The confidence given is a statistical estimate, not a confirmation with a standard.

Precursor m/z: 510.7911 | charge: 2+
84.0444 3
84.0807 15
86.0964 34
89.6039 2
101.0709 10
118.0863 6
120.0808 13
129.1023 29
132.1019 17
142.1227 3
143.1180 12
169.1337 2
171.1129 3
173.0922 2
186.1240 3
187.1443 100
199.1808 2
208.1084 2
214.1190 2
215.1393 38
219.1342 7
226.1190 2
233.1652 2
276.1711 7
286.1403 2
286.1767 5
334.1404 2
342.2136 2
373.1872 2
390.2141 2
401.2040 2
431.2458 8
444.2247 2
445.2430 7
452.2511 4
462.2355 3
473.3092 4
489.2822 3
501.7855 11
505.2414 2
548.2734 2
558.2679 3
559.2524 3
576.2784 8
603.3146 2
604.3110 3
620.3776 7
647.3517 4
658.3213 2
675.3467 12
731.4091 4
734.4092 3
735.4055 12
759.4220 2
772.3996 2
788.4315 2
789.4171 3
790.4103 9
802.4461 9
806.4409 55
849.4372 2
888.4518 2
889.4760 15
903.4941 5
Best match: TLADFKNVL
Est. probability: 99%
Could also be: none
Molecular formula: C47H77N11O14 | Theoretical neutral mass: 1019.5651 Da | Matched intensity: 69% | Bond coverage: 6 of 8 | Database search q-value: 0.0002 | Precursor neutral mass: 1019.568 Da | Order not shown by the fragments: T1-L2, K6-N7
Marked peaks:
84.08 → imm. K-NH3
86.10 → imm. L/I
120.08 → imm. F
132.10 → y1
186.12 → NV-CO internal
187.14 → a2
214.12 → NV internal
215.14 → b2
276.17 → FK internal
286.18 → b3
334.14 → ADF internal
342.21 → KNV internal
390.21 → FKN internal
401.20 → b4
445.24 → b8++
462.24 → ADFK internal
473.31 → y4
489.28 → FKNV internal
501.79 → parent-H2O++
505.24 → DFKN internal
548.27 → b5
620.38 → y5
735.41 → y6
772.40 → b7-H2O
788.43 → y7-H2O
789.42 → y7-NH3
790.41 → b7
806.44 → y7
889.48 → b8

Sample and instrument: The sample was obtained from Homo sapiens. A protease was not used on the sample before the peptides were measured. Instrument: Orbitrap Fusion, HCD.